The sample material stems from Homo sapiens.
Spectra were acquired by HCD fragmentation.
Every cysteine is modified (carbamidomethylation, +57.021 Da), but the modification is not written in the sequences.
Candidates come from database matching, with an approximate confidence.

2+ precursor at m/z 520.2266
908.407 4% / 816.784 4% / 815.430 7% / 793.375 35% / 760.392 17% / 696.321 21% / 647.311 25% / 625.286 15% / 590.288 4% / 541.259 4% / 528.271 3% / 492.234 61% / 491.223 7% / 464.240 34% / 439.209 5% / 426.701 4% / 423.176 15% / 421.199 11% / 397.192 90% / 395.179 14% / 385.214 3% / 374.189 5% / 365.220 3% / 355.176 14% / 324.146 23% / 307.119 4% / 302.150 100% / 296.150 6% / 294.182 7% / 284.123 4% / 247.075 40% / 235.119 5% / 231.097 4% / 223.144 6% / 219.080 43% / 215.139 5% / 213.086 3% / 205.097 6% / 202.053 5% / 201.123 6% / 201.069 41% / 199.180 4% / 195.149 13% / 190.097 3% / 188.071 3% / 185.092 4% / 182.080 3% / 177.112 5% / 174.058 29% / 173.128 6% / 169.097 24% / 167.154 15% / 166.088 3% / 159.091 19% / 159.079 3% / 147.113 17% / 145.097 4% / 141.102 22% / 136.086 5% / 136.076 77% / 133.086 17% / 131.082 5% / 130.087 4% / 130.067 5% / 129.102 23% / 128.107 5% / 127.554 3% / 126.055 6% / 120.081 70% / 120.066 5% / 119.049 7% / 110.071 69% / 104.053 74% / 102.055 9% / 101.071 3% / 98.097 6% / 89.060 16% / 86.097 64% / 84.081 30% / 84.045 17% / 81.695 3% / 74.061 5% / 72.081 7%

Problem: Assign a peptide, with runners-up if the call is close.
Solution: MDPAWHPW - 0.99

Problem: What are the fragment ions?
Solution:
immonium M 104.053
immonium H 110.071
immonium W 159.091
y1 205.097
a2 219.080
b2 247.075
DPA internal 284.123
y2 302.150
PAW internal 355.176
AWH internal 395.179
y6++ 397.192
y3-H2O 421.199
y3 439.209
PAWH internal 492.234
y4 625.286
y5 696.321
y6 793.375
y7 908.407

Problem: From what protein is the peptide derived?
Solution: Transformation/transcription domain-associated protein (TRRAP, Q9Y4A5), residues 3851 to 3858.

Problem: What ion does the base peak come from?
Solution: At m/z 302.150: y2, corresponding to the last 2 residues (PW), charge 1+.